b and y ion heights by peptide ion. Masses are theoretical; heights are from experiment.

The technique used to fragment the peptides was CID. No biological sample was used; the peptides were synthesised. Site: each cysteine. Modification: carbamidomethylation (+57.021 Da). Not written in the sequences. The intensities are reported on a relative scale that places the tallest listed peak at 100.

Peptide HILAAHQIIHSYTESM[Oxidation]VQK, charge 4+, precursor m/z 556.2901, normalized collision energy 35
mz 215.13; i 5; annotation b6+++ / mz 218.14; i 1; annotation b4++ / mz 251.15; i 37; annotation b2+ / mz 257.81; i 9; annotation b7+++ / mz 261.14; i 4; annotation y4++ / mz 275.17; i 8; annotation y2+ / mz 295.51; i 2; annotation b8+++ / mz 322.19; i 54; annotation b6++ / mz 333.20; i 2; annotation b9+++ / mz 364.23; i 10; annotation b3+ /
mz 374.24; i 9; annotation y3+ / mz 378.89; i 47; annotation b10+++ / mz 386.22; i 50; annotation b7++ / mz 407.90; i 77; annotation b11+++ / mz 409.19; i 11; annotation y10+++ / mz 419.70; i 14; annotation y7++ / mz 435.27; i 11; annotation b4+ / mz 442.76; i 54; annotation b8++ / mz 446.88; i 32; annotation y11+++ / mz 462.25; i 53; annotation b12+++ /
mz 484.58; i 20; annotation y12+++ / mz 495.94; i 47; annotation b13+++ / mz 499.30; i 35; annotation b9++ / mz 501.23; i 11; annotation y8++ / mz 506.31; i 52; annotation b5+ / mz 521.28; i 34; annotation y4+ / mz 527.26; i 37; annotation y13+++ / mz 538.95; i 73; annotation b14+++ / mz 544.75; i 90; annotation y9++ / mz 567.83; i 57; annotation b10++ /
mz 567.96; i 57; annotation b15+++ / mz 572.95; i 10; annotation y14+++ / mz 596.63; i 14; annotation y15+++ / mz 608.31; i 54; annotation y5+ / mz 611.35; i 71; annotation b11++ / mz 613.28; i 17; annotation y10++ / mz 616.97; i 22; annotation b16+++ / mz 643.37; i 41; annotation b6+ / mz 650.00; i 46; annotation b17+++ / mz 658.00; i 46; annotation y17+++ /
mz 669.82; i 21; annotation y11++ / mz 692.68; i 26; annotation b18+++ / mz 692.88; i 26; annotation b12++ / mz 695.70; i 55; annotation y18+++ / mz 726.36; i 42; annotation y12++ / mz 737.35; i 47; annotation y6+ / mz 743.40; i 12; annotation b13++ / mz 771.43; i 11; annotation b7+ / mz 790.39; i 53; annotation y13++ / mz 807.92; i 7; annotation b14++ /
mz 838.40; i 100; annotation y7+ / mz 851.44; i 8; annotation b15++ / mz 858.92; i 5; annotation y14++ / mz 884.51; i 17; annotation b8+ / mz 894.44; i 4; annotation y15++ / mz 924.96; i 15; annotation b16++ / mz 929.96; i 4; annotation y16++ / mz 974.49; i 9; annotation b17++ / mz 997.59; i 22; annotation b9+ / mz 1001.46; i 15; annotation y8+ /
mz 1088.49; i 9; annotation y9+ / mz 1221.69; i 1; annotation b11+ / mz 1225.55; i 1; annotation y10+ / mz 1451.72; i 1; annotation y12+

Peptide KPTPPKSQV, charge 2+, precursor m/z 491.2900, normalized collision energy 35
mz 226.15; i 62; annotation b2+ / mz 246.14; i 4; annotation y2+ / mz 261.16; i 1; annotation b5++ / mz 325.21; i 1; annotation b6++ / mz 327.20; i 19; annotation b3+ / mz 328.19; i 25; annotation y6++ / mz 333.18; i 6; annotation y3+ / mz 368.72; i 2; annotation b7++ / mz 378.72; i 4; annotation y7++ / mz 424.26; i 32; annotation b4+ /
mz 427.24; i 57; annotation y8++ / mz 432.75; i 27; annotation b8++ / mz 461.27; i 4; annotation y4+ / mz 521.31; i 4; annotation b5+ / mz 558.32; i 7; annotation y5+ / mz 649.40; i 26; annotation b6+ / mz 655.38; i 100; annotation y6+ / mz 736.44; i 7; annotation b7+ / mz 756.43; i 37; annotation y7+ / mz 853.48; i 48; annotation y8+ /
mz 864.49; i 1; annotation b8+

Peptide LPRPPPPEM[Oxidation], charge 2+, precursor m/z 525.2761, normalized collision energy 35
mz 166.05; i 18; annotation y1+ / mz 211.14; i 4; annotation b2+ / mz 232.65; i 1; annotation b4++ / mz 281.18; i 9; annotation b5++ / mz 295.10; i 3; annotation y2+ / mz 329.71; i 15; annotation b6++ / mz 367.25; i 42; annotation b3+ / mz 378.23; i 9; annotation b7++ / mz 392.15; i 16; annotation y3+ / mz 420.21; i 3; annotation y7++ /
mz 442.75; i 37; annotation b8++ / mz 464.30; i 6; annotation b4+ / mz 468.73; i 100; annotation y8++ / mz 489.20; i 19; annotation y4+ / mz 561.35; i 8; annotation b5+ / mz 586.25; i 7; annotation y5+ / mz 658.40; i 19; annotation b6+ / mz 683.31; i 52; annotation y6+ / mz 755.46; i 3; annotation b7+ / mz 839.41; i 17; annotation y7+ /
mz 884.50; i 62; annotation b8+ / mz 936.46; i 5; annotation y8+

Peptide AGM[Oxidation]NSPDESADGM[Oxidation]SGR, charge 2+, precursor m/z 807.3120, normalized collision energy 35
mz 276.10; i 2; annotation b3+ / mz 319.17; i 4; annotation y3+ / mz 390.14; i 4; annotation b4+ / mz 466.21; i 3; annotation y4+ / mz 477.18; i 17; annotation b5+ / mz 523.23; i 23; annotation y5+ / mz 569.23; i 2; annotation y11++ / mz 612.74; i 2; annotation y12++ / mz 638.26; i 13; annotation y6+ / mz 669.76; i 3; annotation y13++ /
mz 689.26; i 5; annotation b7+ / mz 709.29; i 8; annotation y7+ / mz 743.28; i 10; annotation y14++ / mz 771.79; i 12; annotation y15++ / mz 796.33; i 33; annotation y8+ / mz 818.30; i 4; annotation b8+ / mz 905.33; i 4; annotation b9+ / mz 925.37; i 18; annotation y9+ / mz 976.37; i 3; annotation b10+ / mz 1040.39; i 2; annotation y10+ /
mz 1091.39; i 12; annotation b11+ / mz 1137.45; i 100; annotation y11+ / mz 1148.42; i 2; annotation b12+ / mz 1224.48; i 12; annotation y12+ / mz 1295.45; i 1; annotation b13+ / mz 1338.52; i 6; annotation y13+ / mz 1382.48; i 1; annotation b14+ / mz 1439.51; i 1; annotation b15+

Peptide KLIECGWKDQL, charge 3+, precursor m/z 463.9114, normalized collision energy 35
mz 132.10; i 1; annotation y1+ / mz 242.19; i 3; annotation b2+ / mz 252.14; i 1; annotation y4++ / mz 260.16; i 1; annotation y2+ / mz 322.68; i 14; annotation b5++ / mz 345.18; i 2; annotation y5++ / mz 351.19; i 12; annotation b6++ / mz 355.27; i 9; annotation b3+ / mz 373.70; i 3; annotation y6++ / mz 375.19; i 1; annotation y3+ /
mz 444.23; i 20; annotation b7++ / mz 453.71; i 5; annotation y7++ / mz 484.31; i 10; annotation b4+ / mz 503.28; i 7; annotation y4+ / mz 508.27; i 2; annotation b8++ / mz 518.23; i 6; annotation y8++ / mz 565.79; i 6; annotation b9++ / mz 574.77; i 8; annotation y9++ / mz 629.82; i 100; annotation b10++ / mz 644.34; i 5; annotation b5+ /
mz 689.36; i 4; annotation y5+ / mz 701.37; i 5; annotation b6+ / mz 746.38; i 4; annotation y6+ / mz 887.44; i 2; annotation b7+ / mz 906.41; i 1; annotation y7+ / mz 1015.54; i 1; annotation b8+ / mz 1035.46; i 1; annotation y8+ / mz 1130.57; i 1; annotation b9+

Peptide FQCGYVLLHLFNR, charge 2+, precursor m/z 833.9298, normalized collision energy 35
mz 276.13; i 9; annotation b2+ / mz 289.16; i 5; annotation y2+ / mz 400.23; i 1; annotation y6++ / mz 436.16; i 28; annotation b3+ / mz 436.23; i 28; annotation y3+ / mz 493.19; i 4; annotation b4+ / mz 506.31; i 1; annotation y8++ / mz 549.31; i 45; annotation y4+ / mz 587.84; i 1; annotation y9++ / mz 616.32; i 3; annotation b10++ /
mz 616.35; i 3; annotation y10++ / mz 656.25; i 9; annotation b5+ / mz 686.37; i 100; annotation y5+ / mz 689.85; i 15; annotation b11++ / mz 696.37; i 42; annotation y11++ / mz 746.87; i 1; annotation b12++ / mz 755.32; i 10; annotation b6+ / mz 760.40; i 9; annotation y12++ / mz 799.46; i 63; annotation y6+ / mz 868.40; i 10; annotation b7+ /
mz 912.54; i 70; annotation y7+ / mz 981.49; i 15; annotation b8+ / mz 1011.61; i 48; annotation y8+ / mz 1118.55; i 28; annotation b9+ / mz 1174.67; i 10; annotation y9+ / mz 1231.63; i 50; annotation b10+ / mz 1231.69; i 50; annotation y10+ / mz 1378.70; i 8; annotation b11+ / mz 1391.73; i 34; annotation y11+ / mz 1492.74; i 5; annotation b12+ /
mz 1519.78; i 1; annotation y12+

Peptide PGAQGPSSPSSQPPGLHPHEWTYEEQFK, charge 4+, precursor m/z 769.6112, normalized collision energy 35
mz 226.12; i 1; annotation b3+ / mz 276.14; i 1; annotation y4++ / mz 294.18; i 1; annotation y2+ / mz 354.18; i 3; annotation b4+ / mz 411.20; i 2; annotation b5+ / mz 422.20; i 1; annotation y6++ / mz 422.24; i 1; annotation y3+ / mz 472.72; i 1; annotation y7++ / mz 498.56; i 1; annotation y11+++ / mz 508.25; i 1; annotation b6+ /
mz 544.25; i 1; annotation y12+++ / mz 551.28; i 1; annotation y4+ / mz 565.76; i 1; annotation y8++ / mz 581.94; i 1; annotation y13+++ / mz 595.28; i 2; annotation b7+ / mz 600.95; i 1; annotation y14+++ / mz 606.30; i 1; annotation b19+++ / mz 630.28; i 1; annotation y9++ / mz 633.30; i 1; annotation y15+++ / mz 649.31; i 1; annotation b20+++ /
mz 665.65; i 53; annotation y16+++ / mz 680.33; i 1; annotation y5+ / mz 682.32; i 12; annotation b8+ / mz 711.34; i 1; annotation b21+++ / mz 737.35; i 6; annotation y18+++ / mz 745.02; i 1; annotation b22+++ / mz 747.34; i 2; annotation y11++ / mz 779.37; i 1; annotation b9+ / mz 791.88; i 1; annotation b17++ / mz 798.71; i 10; annotation y20+++ /
mz 815.87; i 1; annotation y12++ / mz 827.72; i 2; annotation y21+++ / mz 840.41; i 1; annotation b18++ / mz 842.39; i 1; annotation b24+++ / mz 843.39; i 1; annotation y6+ / mz 856.73; i 1; annotation y22+++ / mz 866.40; i 4; annotation b10+ / mz 872.41; i 1; annotation y13++ / mz 885.40; i 1; annotation b25+++ / mz 900.92; i 2; annotation y14++ /
mz 908.09; i 2; annotation y24+++ / mz 908.94; i 1; annotation b19++ / mz 928.09; i 1; annotation b26+++ / mz 944.44; i 1; annotation y7+ / mz 949.45; i 20; annotation y15++ / mz 950.78; i 5; annotation y25+++ / mz 953.43; i 3; annotation b11+ / mz 973.46; i 1; annotation b20++ / mz 974.45; i 1; annotation y26+++ / mz 997.97; i 100; annotation y16++ /
mz 1062.00; i 3; annotation y17++ / mz 1066.50; i 1; annotation b21++ / mz 1081.49; i 10; annotation b12+ / mz 1105.52; i 3; annotation y18++ / mz 1117.02; i 1; annotation b22++ / mz 1130.52; i 1; annotation y8+ / mz 1149.03; i 2; annotation y19++ / mz 1197.56; i 1; annotation y20++ / mz 1198.56; i 1; annotation b23++ / mz 1241.08; i 1; annotation y21++ /
mz 1259.56; i 1; annotation y9+ / mz 1275.60; i 1; annotation b14+ / mz 1327.60; i 1; annotation b25++ / mz 1391.63; i 1; annotation b26++ / mz 1396.62; i 1; annotation y10+ / mz 1425.66; i 1; annotation y25++ / mz 1445.70; i 1; annotation b16+ / mz 1493.67; i 1; annotation y11+ / mz 1630.73; i 1; annotation y12+

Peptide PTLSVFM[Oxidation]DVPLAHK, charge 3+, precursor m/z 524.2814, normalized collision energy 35
mz 147.11; i 1; annotation y1+ / mz 178.11; i 1; annotation y3++ / mz 199.11; i 4; annotation b2+ / mz 234.65; i 1; annotation y4++ / mz 283.18; i 8; annotation y5++ / mz 284.17; i 2; annotation y2+ / mz 312.19; i 3; annotation b3+ / mz 332.71; i 9; annotation y6++ / mz 355.21; i 2; annotation y3+ / mz 390.22; i 1; annotation y7++ /
mz 399.22; i 2; annotation b4+ / mz 463.74; i 8; annotation y8++ / mz 468.29; i 3; annotation y4+ / mz 498.29; i 14; annotation b5+ / mz 537.28; i 7; annotation y9++ / mz 565.35; i 100; annotation y5+ / mz 586.81; i 4; annotation y10++ / mz 630.33; i 11; annotation y11++ / mz 645.36; i 14; annotation b6+ / mz 664.41; i 5; annotation y6+ /
mz 686.87; i 29; annotation y12++ / mz 712.87; i 3; annotation b13++ / mz 737.39; i 13; annotation y13++ / mz 779.44; i 14; annotation y7+ / mz 792.40; i 5; annotation b7+ / mz 907.42; i 37; annotation b8+ / mz 926.48; i 2; annotation y8+ / mz 1006.49; i 5; annotation b9+ / mz 1073.54; i 1; annotation y9+ / mz 1103.54; i 1; annotation b10+ /
mz 1172.61; i 1; annotation y10+ / mz 1216.63; i 1; annotation b11+ / mz 1259.65; i 1; annotation y11+ / mz 1287.67; i 1; annotation b12+

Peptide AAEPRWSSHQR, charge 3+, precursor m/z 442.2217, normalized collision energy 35
mz 143.08; i 9; annotation b2+ / mz 175.12; i 1; annotation y1+ / mz 220.62; i 2; annotation y3++ / mz 263.14; i 1; annotation b5++ / mz 264.14; i 1; annotation y4++ / mz 272.12; i 3; annotation b3+ / mz 303.18; i 3; annotation y2+ / mz 307.65; i 1; annotation y5++ / mz 356.18; i 11; annotation b6++ / mz 369.18; i 1; annotation b4+ /
mz 399.70; i 1; annotation b7++ / mz 400.69; i 1; annotation y6++ / mz 443.21; i 1; annotation b8++ / mz 478.74; i 1; annotation y7++ / mz 511.74; i 1; annotation b9++ / mz 525.28; i 1; annotation b5+ / mz 527.27; i 100; annotation y4+ / mz 527.27; i 100; annotation y8++ / mz 575.77; i 2; annotation b10++ / mz 591.79; i 53; annotation y9++ /
mz 614.30; i 2; annotation y5+ / mz 627.31; i 21; annotation y10++ / mz 711.36; i 4; annotation b6+ / mz 798.39; i 1; annotation b7+ / mz 800.38; i 1; annotation y6+ / mz 885.42; i 1; annotation b8+ / mz 1022.48; i 1; annotation b9+

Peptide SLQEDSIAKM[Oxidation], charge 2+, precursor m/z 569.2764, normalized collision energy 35
mz 166.05; i 9; annotation y1+ / mz 201.12; i 9; annotation b2+ / mz 294.15; i 37; annotation y2+ / mz 329.18; i 8; annotation b3+ / mz 365.19; i 41; annotation y3+ / mz 405.19; i 1; annotation y7++ / mz 458.22; i 10; annotation b4+ / mz 469.22; i 100; annotation y8++ / mz 478.27; i 10; annotation y4+ / mz 486.75; i 3; annotation b9++ /
mz 525.76; i 3; annotation y9++ / mz 573.25; i 1; annotation b5+ / mz 660.28; i 8; annotation b6+ / mz 680.33; i 23; annotation y6+ / mz 773.37; i 20; annotation b7+ / mz 809.37; i 48; annotation y7+ / mz 844.40; i 36; annotation b8+ / mz 937.43; i 31; annotation y8+ / mz 972.50; i 42; annotation b9+ / mz 1050.51; i 1; annotation y9+

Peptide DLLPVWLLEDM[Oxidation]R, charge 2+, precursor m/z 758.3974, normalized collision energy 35
mz 229.12; i 7; annotation b2+ / mz 322.15; i 6; annotation y2+ / mz 342.20; i 12; annotation b3+ / mz 396.70; i 1; annotation y6++ / mz 437.18; i 8; annotation y3+ / mz 439.26; i 3; annotation b4+ / mz 538.32; i 9; annotation b5+ / mz 539.27; i 2; annotation y8++ / mz 566.22; i 25; annotation y4+ / mz 587.80; i 100; annotation y9++ /
mz 644.34; i 28; annotation y10++ / mz 679.31; i 23; annotation y5+ / mz 724.40; i 17; annotation b6+ / mz 792.39; i 17; annotation y6+ / mz 837.49; i 14; annotation b7+ / mz 950.57; i 11; annotation b8+ / mz 978.47; i 18; annotation y7+ / mz 1077.54; i 4; annotation y8+ / mz 1079.61; i 8; annotation b9+ / mz 1174.59; i 76; annotation y9+ /
mz 1194.64; i 2; annotation b10+ / mz 1287.68; i 2; annotation y10+ / mz 1341.68; i 3; annotation b11+ / mz 1400.76; i 1; annotation y11+